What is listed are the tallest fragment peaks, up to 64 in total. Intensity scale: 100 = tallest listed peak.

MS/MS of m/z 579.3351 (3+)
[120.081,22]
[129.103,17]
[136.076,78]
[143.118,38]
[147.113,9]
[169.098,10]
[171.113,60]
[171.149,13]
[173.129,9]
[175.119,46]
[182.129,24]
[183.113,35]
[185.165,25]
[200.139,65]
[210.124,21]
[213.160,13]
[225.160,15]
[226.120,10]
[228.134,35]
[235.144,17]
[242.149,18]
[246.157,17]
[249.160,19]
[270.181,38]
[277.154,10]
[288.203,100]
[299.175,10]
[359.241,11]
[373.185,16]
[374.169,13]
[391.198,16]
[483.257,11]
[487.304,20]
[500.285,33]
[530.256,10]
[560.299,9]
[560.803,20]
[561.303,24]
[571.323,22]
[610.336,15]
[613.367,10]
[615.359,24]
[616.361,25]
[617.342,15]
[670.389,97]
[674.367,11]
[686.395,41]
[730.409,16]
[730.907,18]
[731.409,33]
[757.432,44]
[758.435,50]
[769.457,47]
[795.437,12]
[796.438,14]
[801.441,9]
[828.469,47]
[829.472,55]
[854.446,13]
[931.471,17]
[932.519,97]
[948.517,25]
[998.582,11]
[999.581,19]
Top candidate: VAVVGSGPAGLAAAQQLAR (0.99)
Molecular formula: C75H130N24O23
Calculated monoisotopic mass: 1734.9741 Da
Error: +5.4 ppm
Matched intensity: 25%
Cleavages seen: 12 of 18
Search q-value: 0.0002
Measured neutral mass: 1734.983 Da
Peaks accounted for: y1 at 175.119, y2 at 246.157, y3 at 359.241, y4 at 487.304, y5 at 615.359, y6 at 686.395, y7 at 757.432, y8 at 828.469, y10 at 998.582, b2 at 171.113, b3 at 270.181, b10 at 795.437, a2 at 143.118, GPA internal at 226.120, AGL internal at 242.149

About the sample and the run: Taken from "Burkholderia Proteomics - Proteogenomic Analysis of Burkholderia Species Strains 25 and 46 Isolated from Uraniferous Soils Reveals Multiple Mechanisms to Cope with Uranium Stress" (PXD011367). Organism(s): Burkholderia sp. H5.7(2011). Sample details: strain: SRS-46; genome: SAMN08567954; material: cells; treatment: untreated (no uranium); dose: 0 µM uranium; time: 1 day; medium: 4 M medium with 0.04% yeast extract. Enzyme used for proteolysis: trypsin. Data were collected on Q Exactive.